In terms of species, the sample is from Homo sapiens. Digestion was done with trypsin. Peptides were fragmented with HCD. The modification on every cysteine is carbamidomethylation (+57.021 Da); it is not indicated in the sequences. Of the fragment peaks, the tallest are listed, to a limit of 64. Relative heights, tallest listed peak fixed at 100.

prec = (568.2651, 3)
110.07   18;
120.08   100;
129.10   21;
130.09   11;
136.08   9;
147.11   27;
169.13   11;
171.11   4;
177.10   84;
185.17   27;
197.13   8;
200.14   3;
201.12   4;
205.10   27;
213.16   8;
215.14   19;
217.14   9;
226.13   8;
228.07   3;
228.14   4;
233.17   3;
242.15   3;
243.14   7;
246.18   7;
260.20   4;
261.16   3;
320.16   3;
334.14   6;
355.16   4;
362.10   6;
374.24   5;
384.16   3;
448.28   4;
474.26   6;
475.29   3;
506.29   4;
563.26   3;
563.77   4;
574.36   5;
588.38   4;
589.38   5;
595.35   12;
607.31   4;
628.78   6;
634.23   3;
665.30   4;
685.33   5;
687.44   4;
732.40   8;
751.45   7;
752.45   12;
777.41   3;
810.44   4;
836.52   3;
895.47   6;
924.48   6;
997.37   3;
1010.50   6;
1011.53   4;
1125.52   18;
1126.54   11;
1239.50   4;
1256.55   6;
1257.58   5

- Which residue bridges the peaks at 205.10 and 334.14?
  A gap of 129.04 fits glutamate (E), residue mass 129.04.

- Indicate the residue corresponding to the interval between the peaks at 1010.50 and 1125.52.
  Observed difference: 115.02. Matching residue: aspartate (D). Residue mass: 115.03.

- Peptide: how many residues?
  Number of residues: 14.

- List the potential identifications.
  GFELMDDYHFTSIK (confident)

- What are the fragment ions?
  [(147.11, "y1"), (260.20, "y2"), (448.28, "y4"), (595.35, "y5"), (732.40, "y6"), (895.47, "y7"), (1010.50, "y8"), (1125.52, "y9"), (563.26, "y9++"), (1256.55, "y10"), (628.78, "y10++"), (685.33, "y11++"), (205.10, "b2"), (334.14, "b3"), (129.10, "y1-H2O"), (130.09, "y1-NH3"), (177.10, "a2"), (201.12, "int SI"), (215.14, "int EL-CO"), (243.14, "int EL"), (362.10, "int MDD"), (110.07, "immonium H"), (120.08, "immonium F"), (136.08, "immonium Y")]

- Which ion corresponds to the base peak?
  The signal at m/z 120.08 is annotated immonium F: the immonium ion of phenylalanine.

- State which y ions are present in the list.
  y1, y2, y4, y5, y6, y7, y8, y9, y10 and y11.